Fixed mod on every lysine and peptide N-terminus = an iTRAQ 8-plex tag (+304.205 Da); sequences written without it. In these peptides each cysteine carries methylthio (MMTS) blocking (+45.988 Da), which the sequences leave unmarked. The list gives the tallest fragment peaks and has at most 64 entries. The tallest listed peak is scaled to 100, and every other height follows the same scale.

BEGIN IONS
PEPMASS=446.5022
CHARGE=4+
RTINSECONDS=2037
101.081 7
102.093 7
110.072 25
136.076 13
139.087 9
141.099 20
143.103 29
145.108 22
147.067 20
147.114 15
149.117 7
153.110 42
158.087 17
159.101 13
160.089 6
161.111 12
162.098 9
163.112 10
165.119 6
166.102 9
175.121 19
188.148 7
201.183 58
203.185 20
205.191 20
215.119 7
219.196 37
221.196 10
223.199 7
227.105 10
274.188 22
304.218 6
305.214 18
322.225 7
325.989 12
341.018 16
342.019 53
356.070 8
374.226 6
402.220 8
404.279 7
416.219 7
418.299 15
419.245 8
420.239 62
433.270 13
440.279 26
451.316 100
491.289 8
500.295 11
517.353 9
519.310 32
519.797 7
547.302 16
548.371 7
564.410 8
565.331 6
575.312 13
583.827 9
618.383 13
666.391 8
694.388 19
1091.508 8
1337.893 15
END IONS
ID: QNFHMEQLK (prob. 98%)
Mods: only the fixed ones; Calculated monoisotopic mass: 1781.9708 Da; Precursor error: +5.0 ppm; Share of listed intensity explained: 24%; Source protein: SWI/SNF complex subunit SMARCC1 (SMARCC1, Q92922)
Identified fragments: 451.316 y_1, 519.310 a_2, 110.072 imm(H), 274.188 y_2-NH3++, 694.388 b_3, 305.214 intact tag, 433.270 b_1, 1091.508 b_6, 564.410 y_2, 666.391 a_3, 416.219 b_4++

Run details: The sample comes from Homo sapiens. The study examines how the proteome of the human lung adenocarcinoma cell line Calu-3 changes on SARS-CoV-2 infection. Infection was done with and without calpeptin, a cysteine protease inhibitor that acts on the viral protease Mpro and on host cathepsin L and calpain. Each sample was fractionated, apparently by cation exchange, and the fractions were analysed by LC-MS/MS. Cell lysate proteins digested and fractionated (apparently cation exchange, CEX fractions); 85 min LC gradient on a TripleTOF 5600. Sample details: strain: Calu-3; material: cells. Proteolysis was carried out with trypsin. Spectra from TripleTOF 5600.